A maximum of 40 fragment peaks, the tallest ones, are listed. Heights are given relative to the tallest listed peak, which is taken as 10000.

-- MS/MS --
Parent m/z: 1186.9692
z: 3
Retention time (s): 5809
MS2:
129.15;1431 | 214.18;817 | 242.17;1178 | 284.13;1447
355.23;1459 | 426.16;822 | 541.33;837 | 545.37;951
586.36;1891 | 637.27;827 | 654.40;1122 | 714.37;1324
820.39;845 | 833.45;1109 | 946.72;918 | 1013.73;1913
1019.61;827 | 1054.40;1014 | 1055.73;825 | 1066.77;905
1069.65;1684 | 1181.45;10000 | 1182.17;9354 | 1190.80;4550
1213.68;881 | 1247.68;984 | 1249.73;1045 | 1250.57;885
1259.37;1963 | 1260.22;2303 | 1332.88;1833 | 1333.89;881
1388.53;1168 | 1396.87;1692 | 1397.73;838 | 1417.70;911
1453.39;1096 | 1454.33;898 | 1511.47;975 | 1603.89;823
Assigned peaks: 284.13 is y2 +HK, 1213.68 is y11, 820.39 is y15++, 1190.80 is y22++, 1259.37 is y23++ +H, 1332.88 is y24++ +F, 1396.87 is y25++ +Q, 1453.39 is y26++ +I, 242.17 is b2 +QL, 541.33 is b5 +LAD, 654.40 is b6 +I, 129.15 is y1-H2O, 637.27 is b6-NH3, 214.18 is a2, 355.23 is y3 or b3, 426.16 is y4 or b4
Best match: QLLADIIQFHPGDTLKEILSLSASREQEAAHK (prob. 0.90)
Elemental formula: C157H256N44O50; Precursor error: +0.4 ppm; Bonds covered: 10 of 31; Species: Homo sapiens; Neutral mass: 3557.886 Da

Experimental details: Taxon: Homo sapiens. Enzyme used for proteolysis: trypsin. How were the spectra acquired? On Orbitrap Fusion, using HCD. Fragment m/z values are accurate only to about 0.5.